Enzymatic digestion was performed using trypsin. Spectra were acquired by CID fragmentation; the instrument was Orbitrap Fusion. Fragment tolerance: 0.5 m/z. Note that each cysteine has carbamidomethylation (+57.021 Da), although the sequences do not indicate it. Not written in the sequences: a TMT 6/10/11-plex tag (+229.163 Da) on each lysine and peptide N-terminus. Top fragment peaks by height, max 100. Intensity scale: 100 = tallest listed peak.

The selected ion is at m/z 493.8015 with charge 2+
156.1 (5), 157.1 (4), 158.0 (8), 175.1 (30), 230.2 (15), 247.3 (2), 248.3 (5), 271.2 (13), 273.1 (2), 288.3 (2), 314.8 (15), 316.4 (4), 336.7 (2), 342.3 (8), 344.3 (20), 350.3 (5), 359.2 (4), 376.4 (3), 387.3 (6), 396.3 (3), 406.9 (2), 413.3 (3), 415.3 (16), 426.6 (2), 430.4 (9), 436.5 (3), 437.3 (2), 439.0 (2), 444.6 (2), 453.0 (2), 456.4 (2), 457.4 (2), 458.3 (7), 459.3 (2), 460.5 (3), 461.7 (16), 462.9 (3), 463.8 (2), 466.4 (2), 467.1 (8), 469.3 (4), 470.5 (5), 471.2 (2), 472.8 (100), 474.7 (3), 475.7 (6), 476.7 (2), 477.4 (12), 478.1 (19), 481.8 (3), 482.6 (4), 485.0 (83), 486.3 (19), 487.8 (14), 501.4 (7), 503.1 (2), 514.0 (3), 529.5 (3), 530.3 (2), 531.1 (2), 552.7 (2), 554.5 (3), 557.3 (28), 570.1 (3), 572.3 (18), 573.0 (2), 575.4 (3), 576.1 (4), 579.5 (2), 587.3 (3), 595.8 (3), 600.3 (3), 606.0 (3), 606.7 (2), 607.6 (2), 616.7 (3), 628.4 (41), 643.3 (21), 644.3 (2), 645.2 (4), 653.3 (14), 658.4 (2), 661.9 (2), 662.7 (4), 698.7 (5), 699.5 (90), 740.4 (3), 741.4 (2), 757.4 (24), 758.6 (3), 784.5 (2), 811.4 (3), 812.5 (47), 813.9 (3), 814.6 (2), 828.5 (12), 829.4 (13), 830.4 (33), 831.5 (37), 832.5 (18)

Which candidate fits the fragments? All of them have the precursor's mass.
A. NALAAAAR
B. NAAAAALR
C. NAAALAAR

B

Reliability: 99%
Assignments:
175.1: y1+
288.3: y2+
359.2: y3+
430.4: y4+
501.4: y5+
572.3: y6+
643.3: y7+
344.3: b1+
415.3: b2+
486.3: b3+
557.3: b4+
628.4: b5+
699.5: b6+
812.5: b7+
271.2: y2-NH3+
342.3: y3-NH3+
469.3: b3-NH3+
387.3: a2+
485.0: precursor-H2O++
644.3: y7+ 13C